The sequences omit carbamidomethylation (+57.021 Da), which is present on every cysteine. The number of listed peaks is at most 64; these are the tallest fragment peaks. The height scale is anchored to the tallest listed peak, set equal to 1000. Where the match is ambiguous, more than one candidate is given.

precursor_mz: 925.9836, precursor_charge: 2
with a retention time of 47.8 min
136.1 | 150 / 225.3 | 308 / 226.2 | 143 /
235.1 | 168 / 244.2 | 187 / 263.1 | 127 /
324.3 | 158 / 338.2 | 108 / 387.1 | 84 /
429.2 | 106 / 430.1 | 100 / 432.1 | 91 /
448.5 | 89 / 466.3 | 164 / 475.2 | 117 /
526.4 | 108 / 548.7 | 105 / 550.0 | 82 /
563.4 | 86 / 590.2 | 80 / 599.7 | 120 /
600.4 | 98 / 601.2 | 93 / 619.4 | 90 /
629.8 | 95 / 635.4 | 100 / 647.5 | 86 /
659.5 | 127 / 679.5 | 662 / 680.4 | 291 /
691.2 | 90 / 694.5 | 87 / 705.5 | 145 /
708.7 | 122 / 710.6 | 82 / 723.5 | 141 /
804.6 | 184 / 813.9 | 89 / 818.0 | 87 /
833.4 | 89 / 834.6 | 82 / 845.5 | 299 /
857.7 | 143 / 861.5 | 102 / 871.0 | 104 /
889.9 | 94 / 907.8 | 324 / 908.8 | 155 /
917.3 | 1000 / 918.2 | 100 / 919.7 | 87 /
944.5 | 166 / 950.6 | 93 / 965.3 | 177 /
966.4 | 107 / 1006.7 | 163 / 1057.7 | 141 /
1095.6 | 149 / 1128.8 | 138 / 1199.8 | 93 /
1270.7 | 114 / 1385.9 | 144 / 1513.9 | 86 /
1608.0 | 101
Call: HSIKDAAALVADETGQPK
Confidence: 99%
Elemental formula: C79H131N23O28 | Calculated mass: 1849.9534 Da | Explained intensity: 50% | Bond coverage: 13 of 17 | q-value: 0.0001 | Residues whose order the peaks leave open: A11-D12, E13-T14, G15-Q16, P17-K18
Fragment ions: b2 225.3, y2 244.2, b3 338.2, y4 429.2, b4-H2O 448.5, b4 466.3, b5-H2O 563.4, b6-NH3 635.4, y6 659.5, b7-H2O 705.5, b7 723.5, b16^2 804.6, y8 845.5, y17^2 857.7, b9 907.8, b9 13C 908.8, p-H2O^2 917.3, y9 944.5, b10 1006.7, y10 1057.7, y11 1128.8, y12 1199.8, y13 1270.7, y14 1385.9, y15 1513.9, b16 1608.0

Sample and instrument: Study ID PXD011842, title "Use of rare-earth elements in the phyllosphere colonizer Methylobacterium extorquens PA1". The sample comes from Methylorubrum extorquens PA1. Conditions of this sample: strain: PA1; material: bacterial cells. Proteolysis: trypsin. Recorded with HCD fragmentation (instrument: Orbitrap Fusion). Fragment tolerance: 0.5 m/z.